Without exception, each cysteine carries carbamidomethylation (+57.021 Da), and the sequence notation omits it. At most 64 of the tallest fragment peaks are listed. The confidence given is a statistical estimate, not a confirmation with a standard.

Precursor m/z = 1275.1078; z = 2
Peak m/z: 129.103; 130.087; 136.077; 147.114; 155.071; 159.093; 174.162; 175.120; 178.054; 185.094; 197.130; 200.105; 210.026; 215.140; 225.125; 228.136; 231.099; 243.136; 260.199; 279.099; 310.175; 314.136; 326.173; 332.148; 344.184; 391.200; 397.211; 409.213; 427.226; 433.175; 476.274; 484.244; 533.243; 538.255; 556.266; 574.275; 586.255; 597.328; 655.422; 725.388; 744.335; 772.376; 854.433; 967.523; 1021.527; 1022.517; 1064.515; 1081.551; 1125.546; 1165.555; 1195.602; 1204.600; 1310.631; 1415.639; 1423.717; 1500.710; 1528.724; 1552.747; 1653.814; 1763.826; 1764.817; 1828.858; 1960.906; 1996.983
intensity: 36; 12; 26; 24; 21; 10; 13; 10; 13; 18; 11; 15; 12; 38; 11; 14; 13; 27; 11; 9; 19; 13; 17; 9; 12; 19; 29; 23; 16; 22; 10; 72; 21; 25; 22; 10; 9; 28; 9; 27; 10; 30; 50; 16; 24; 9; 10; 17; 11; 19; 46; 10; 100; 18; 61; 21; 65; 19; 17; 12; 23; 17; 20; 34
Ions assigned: 147.114 y1 +K; 260.199 y2 +L; 476.274 y4 +SE; 1021.527 y9; 279.099 b2 +DY; 1415.639 b12; 1528.724 b13 +L; 129.103 y1-18; 130.087 y1-17; 136.077 immonium Y
First choice: DYFYASRPESQALPYGDISELK [0.90]
Cleavages seen: 6 of 21 | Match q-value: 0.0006 | Taxon: Homo sapiens | Precursor neutral mass: 2548.201 Da

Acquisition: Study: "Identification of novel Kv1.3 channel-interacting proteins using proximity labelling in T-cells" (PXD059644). Material from Homo sapiens was analysed. The sample: strain: Jurkat clone E6-1; material: cells; medium: RPMI-1640 with 10% FBS. The digest was prepared with trypsin. Acquired on Q Exactive. Fragment peaks have been charge-reduced to 1+ wherever their charge could be determined.